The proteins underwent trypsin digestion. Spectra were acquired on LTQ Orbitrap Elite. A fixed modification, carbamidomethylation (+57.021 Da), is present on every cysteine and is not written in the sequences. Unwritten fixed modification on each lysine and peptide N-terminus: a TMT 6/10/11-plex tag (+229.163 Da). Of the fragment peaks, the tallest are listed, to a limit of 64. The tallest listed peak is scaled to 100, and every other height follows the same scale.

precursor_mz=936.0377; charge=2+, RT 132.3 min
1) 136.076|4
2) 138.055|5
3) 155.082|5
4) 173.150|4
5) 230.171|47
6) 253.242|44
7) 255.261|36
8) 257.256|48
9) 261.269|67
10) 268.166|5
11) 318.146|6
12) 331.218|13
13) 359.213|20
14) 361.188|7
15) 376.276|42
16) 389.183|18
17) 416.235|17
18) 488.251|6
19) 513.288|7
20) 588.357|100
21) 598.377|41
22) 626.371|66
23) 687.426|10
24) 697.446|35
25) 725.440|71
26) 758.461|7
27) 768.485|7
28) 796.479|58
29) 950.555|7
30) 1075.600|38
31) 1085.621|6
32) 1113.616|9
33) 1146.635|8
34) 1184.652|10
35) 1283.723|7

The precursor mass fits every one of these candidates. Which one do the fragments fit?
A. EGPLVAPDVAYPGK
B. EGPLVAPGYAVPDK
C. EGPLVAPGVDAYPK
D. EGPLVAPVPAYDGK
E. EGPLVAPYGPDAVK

Best fit: B
Ion matches (b and y): 9 for A, 16 for B, 10 for C, 9 for D and 11 for E.

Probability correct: 0.99
Matched peaks: {"588.357": "y3", "725.440": "b5", "626.371": "b4", "796.479": "b6", "230.171": "cleaved tag", "376.276": "y1", "598.377": "a4", "1075.600": "y8", "697.446": "a5", "359.213": "b1", "389.183": "int APGY", "416.235": "b2", "331.218": "a1", "1184.652": "b10", "687.426": "y4", "1113.616": "b9", "1146.635": "y9", "758.461": "y5", "950.555": "b8", "513.288": "b3", "768.485": "a6", "1283.723": "b11", "318.146": "int PGY", "488.251": "int PGYAV", "1085.621": "a9", "268.166": "int GPL", "155.082": "int GP", "136.076": "imm. Y"}